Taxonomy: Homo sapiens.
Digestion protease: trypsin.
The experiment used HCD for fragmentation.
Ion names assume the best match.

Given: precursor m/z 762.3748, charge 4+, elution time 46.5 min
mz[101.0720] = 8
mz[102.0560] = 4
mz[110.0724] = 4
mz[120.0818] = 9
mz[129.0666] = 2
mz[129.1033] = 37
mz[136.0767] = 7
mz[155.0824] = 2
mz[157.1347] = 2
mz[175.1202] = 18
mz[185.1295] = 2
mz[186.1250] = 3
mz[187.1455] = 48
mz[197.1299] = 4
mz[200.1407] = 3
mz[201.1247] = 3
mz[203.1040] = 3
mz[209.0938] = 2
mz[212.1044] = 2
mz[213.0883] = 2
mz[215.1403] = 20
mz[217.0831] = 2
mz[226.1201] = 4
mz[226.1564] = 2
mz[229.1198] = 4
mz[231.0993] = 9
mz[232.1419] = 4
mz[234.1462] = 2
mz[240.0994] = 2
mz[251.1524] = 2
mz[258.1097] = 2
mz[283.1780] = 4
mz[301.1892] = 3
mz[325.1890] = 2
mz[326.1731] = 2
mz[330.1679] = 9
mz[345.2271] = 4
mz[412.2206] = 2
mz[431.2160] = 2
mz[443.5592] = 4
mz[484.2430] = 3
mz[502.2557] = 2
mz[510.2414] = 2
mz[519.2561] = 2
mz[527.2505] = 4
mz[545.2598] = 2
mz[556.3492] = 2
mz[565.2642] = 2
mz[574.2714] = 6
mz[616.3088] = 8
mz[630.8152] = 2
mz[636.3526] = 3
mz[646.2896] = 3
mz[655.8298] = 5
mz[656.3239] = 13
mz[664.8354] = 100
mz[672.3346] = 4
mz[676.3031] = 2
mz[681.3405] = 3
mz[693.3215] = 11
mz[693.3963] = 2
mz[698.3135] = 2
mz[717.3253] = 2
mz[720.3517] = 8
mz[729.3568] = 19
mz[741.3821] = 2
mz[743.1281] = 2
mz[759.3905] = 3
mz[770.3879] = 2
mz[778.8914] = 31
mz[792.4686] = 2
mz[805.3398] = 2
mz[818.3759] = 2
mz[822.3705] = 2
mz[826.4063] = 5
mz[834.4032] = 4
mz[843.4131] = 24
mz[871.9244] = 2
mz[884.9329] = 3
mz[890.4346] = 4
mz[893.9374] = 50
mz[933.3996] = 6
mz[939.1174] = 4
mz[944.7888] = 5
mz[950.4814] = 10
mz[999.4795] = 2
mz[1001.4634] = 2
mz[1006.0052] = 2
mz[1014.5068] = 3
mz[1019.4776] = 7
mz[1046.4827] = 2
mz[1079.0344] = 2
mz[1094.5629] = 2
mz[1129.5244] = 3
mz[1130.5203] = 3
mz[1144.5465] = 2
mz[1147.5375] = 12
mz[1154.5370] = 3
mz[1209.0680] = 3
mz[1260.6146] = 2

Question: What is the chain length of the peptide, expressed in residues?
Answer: Residue count: 27.

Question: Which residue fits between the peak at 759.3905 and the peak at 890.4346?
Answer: The peaks are 131.0441 apart, matching methionine (M) with residue mass 131.0405.

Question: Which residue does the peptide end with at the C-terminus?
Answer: It is arginine (R).

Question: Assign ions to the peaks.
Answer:
mz,ion
175.12,y_1
519.26,y_4
693.32,y_6
616.31,y_11²⁺
664.84,y_12²⁺
443.56,y_12³⁺
729.36,y_13²⁺
778.89,y_14²⁺
843.41,y_15²⁺
893.94,y_16²⁺
950.48,y_17²⁺
1014.51,y_18²⁺
1079.03,y_19²⁺
1144.55,y_20²⁺
1209.07,y_21²⁺
944.79,y_25³⁺
215.14,b_2
330.17,b_3
431.22,b_4
502.26,b_5
759.39,b_7
890.43,b_8
1019.48,b_9
510.24,b_9²⁺
1147.54,b_10
574.27,b_10²⁺
1260.61,b_11
630.82,b_11²⁺
681.34,b_12²⁺
655.83,y_12-H2O²⁺
656.32,y_12-NH3²⁺
720.35,y_13-H2O²⁺
834.40,y_15-H2O²⁺
884.93,y_16-H2O²⁺
1006.01,y_18-NH3²⁺
197.13,b_2-H2O
484.24,b_5-H2O
741.38,b_7-H2O
1001.46,b_9-H2O
1129.52,b_10-H2O
1130.52,b_10-NH3
565.26,b_10-H2O²⁺
672.33,b_12-H2O²⁺
187.15,a_2
155.08,internal PG
200.14,internal AK
201.12,internal LD-CO
203.10,internal TE-CO
213.09,internal TE-H2O
217.08,internal DT
229.12,internal LD
231.10,internal TE
240.10,internal EQ-H2O
258.11,internal EQ
283.18,internal TAK-H2O
301.19,internal TAK
326.17,internal VEP
636.35,internal PPGRLD
101.07,immonium Q
102.06,immonium E

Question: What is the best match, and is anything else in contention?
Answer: TLDTAKEMEQITEVEPPGRLDSSTQDR
Certainty: firm, 99%
Other candidates: none found

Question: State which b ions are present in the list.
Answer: b2, b3, b4, b5, b7, b8, b9, b10, b11 and b12.

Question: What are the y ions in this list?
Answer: y1, y4, y6, y11, y12, y13, y14, y15, y16, y17, y18, y19, y20, y21 and y25.